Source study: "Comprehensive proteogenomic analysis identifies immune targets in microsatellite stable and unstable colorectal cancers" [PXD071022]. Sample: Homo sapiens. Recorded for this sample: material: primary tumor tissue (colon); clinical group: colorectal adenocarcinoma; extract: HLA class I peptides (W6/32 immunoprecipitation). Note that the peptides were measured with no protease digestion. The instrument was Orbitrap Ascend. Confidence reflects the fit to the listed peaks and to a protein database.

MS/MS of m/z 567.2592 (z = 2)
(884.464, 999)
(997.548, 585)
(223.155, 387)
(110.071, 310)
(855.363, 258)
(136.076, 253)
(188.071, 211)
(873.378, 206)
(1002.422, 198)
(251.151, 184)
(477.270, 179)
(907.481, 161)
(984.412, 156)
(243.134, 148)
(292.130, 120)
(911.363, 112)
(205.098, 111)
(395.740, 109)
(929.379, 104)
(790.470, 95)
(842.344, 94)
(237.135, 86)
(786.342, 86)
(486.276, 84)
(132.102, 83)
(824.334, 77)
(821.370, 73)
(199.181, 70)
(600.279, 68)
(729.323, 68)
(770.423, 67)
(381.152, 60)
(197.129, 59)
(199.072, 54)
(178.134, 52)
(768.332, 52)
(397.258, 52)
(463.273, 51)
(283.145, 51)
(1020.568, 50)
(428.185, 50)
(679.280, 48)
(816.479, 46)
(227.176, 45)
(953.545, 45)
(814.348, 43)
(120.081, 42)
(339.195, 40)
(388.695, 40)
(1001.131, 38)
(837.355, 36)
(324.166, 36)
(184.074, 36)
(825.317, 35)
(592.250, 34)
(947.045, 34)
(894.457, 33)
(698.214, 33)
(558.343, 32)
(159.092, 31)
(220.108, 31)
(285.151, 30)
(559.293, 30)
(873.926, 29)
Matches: {"VHSFEEGSEL": 0.99}
Mods: none
Molecular formula: C49H72N12O19
Monoisotopic mass: 1132.5037 Da
Precursor mass error: +0.2 ppm
Cleavages seen: 7 of 9
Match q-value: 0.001
From protein: Claspin (CLSPN, Q9HAW4)
Order not fixed by the main ion series: V1-H2, F4-E5
Annotation: 110.071 is imm H, 120.081 is imm F, 132.102 is y1, 237.135 is b2, 243.134 is y2-H2O, 324.166 is b3, 428.185 is b8-H2O^2, 600.279 is b5, 729.323 is b6, 768.332 is b7-H2O, 786.342 is b7, 855.363 is b8-H2O, 873.378 is b8, 984.412 is b9-H2O, 1002.422 is b9
Likely co-fragmented peptide: HINGRVLYY (2+), giving 251.151 is b2, 770.423 is y6, 790.470 is b7, 884.464 is y7, 997.548 is y8